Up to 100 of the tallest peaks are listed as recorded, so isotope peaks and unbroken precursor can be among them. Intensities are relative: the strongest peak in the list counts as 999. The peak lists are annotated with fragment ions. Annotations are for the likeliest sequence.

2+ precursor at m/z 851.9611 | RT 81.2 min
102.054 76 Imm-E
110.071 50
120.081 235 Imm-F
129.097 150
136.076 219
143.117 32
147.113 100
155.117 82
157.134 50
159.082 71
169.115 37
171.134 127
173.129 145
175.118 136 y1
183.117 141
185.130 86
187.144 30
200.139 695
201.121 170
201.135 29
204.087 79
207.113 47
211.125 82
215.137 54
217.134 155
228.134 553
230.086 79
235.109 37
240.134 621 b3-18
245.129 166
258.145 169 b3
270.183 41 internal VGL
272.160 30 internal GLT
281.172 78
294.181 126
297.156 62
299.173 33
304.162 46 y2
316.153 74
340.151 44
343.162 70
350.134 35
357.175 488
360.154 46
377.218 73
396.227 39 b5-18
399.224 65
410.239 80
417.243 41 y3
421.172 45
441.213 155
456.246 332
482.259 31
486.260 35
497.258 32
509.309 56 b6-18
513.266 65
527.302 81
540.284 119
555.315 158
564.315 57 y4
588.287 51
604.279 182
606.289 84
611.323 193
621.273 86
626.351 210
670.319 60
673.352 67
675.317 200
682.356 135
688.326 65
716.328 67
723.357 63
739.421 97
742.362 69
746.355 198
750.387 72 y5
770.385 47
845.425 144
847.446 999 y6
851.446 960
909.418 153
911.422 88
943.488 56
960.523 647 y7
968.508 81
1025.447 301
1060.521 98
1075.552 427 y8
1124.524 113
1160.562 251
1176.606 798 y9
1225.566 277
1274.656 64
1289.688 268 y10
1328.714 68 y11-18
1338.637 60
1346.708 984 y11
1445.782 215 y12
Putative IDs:
1. GTVVGLTDLPWFLER [0.99]
PTMs: none
Formula: C80H123N19O22
Monoisotopic mass: 1701.9090 Da
Matched intensity: 37%
Backbone bonds with an ion: 12 of 14
Precursor neutral mass: 1701.908 Da
Residues whose order the peaks leave open: G1-V3
Probable second peptide in the scan: NIEVVAINDPFITVDYAAYM[+15.9949]FK [z=3] - 147.113 is y1, 228.134 is b2, 294.181 is y2, 357.175 is b3, 441.213 is y3, 456.246 is b4, 555.315 is b5, 604.279 is y4, 626.351 is b6, 675.317 is y5, 746.355 is y6, 909.418 is y7, 968.508 is b9

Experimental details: The protein sample was treated with trypsin for digestion.